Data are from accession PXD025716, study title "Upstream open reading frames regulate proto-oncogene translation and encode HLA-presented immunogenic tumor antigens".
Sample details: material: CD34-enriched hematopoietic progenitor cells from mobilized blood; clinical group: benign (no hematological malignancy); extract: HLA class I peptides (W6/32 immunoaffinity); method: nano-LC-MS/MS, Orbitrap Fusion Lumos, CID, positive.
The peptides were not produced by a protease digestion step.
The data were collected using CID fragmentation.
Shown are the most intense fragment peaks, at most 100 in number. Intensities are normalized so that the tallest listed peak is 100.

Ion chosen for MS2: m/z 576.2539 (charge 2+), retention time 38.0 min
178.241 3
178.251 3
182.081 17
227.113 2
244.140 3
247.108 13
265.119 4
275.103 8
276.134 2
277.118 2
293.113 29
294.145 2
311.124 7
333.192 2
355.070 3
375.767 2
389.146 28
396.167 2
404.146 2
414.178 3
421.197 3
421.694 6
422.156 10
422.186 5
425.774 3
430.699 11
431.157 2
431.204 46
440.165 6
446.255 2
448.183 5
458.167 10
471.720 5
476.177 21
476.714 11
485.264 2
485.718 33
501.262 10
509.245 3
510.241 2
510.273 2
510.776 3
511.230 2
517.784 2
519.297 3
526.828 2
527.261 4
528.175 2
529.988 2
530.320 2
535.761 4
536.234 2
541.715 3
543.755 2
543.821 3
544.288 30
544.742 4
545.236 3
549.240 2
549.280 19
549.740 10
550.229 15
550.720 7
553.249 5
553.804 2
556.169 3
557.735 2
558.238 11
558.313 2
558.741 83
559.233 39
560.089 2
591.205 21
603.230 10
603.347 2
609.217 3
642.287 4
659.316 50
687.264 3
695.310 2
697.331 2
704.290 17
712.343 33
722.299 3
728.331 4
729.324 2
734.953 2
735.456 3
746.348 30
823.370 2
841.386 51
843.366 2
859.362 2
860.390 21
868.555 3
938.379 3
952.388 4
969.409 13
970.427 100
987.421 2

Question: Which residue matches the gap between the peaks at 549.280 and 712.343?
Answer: The gap equals 163.063 and corresponds to tyrosine (Y), which has a residue mass of 163.063.

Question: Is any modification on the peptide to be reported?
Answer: None.

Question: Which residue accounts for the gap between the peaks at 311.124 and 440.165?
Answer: Gap 129.041: glutamate (E), residue mass 129.043.

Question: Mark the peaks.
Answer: [(182.08, "y1"), (311.12, "y2"), (440.17, "y3"), (603.23, "y4"), (938.38, "y7"), (549.28, "b5"), (712.34, "b6"), (841.39, "b7"), (421.20, "b7^2"), (970.43, "b8"), (485.72, "b8^2"), (293.11, "y2-H2O"), (422.16, "y3-H2O"), (695.31, "b6-NH3"), (823.37, "b7-H2O"), (476.71, "b8-H2O^2")]

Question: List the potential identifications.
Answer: GRTSFYEEY, probability 0.99

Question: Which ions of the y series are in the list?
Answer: y1, y2, y3, y4 and y7.

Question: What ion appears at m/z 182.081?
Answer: The peak at m/z 182.081 belongs to y1, i.e. the last residue (Y), charge 1+.